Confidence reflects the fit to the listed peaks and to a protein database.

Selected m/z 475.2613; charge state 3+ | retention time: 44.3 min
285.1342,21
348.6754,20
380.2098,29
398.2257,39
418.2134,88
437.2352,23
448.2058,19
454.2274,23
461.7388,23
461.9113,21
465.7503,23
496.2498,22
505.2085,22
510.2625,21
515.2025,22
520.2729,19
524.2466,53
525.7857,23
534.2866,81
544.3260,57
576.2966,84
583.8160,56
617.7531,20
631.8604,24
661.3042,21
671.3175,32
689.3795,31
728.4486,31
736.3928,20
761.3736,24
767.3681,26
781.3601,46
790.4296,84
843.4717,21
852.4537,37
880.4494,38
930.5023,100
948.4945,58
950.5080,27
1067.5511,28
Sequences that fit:
1. GSIVHSDALHFIK - 0.99
Mass error: +0.1 ppm
Matched intensity: 37%
Backbone bonds with an ion: 7 of 12
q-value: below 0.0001
Protein match: BTB/POZ domain-containing protein KCTD4 (KCTD4, Q8WVF5)
Order taken from the database: G1-I3, H10-K13
Annotated peaks:
| m/z | ion |
|---|---|
| 348.6754 | b(7)^2 |
| 465.7503 | y(8)^2 |
| 534.2866 | y(9)^2 |
| 544.3260 | y(4) |
| 583.8160 | y(10)^2 |
| 631.8604 | y(11)-NH3^2 |
| 728.4486 | y(6) |
| 767.3681 | b(8) |
| 843.4717 | y(7) |
| 852.4537 | a(9) |
| 880.4494 | b(9) |
| 930.5023 | y(8) |
| 1067.5511 | y(9) |

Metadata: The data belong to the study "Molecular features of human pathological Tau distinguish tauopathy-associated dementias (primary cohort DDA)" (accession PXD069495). Taxonomy: Homo sapiens. Sample conditions: material: cerebral cortex; clinical group: chronic traumatic encephalopathy; extract: sarkosyl-insoluble fraction. Digestion of the proteins employed trypsin. Instrument for these spectra: timsTOF Pro.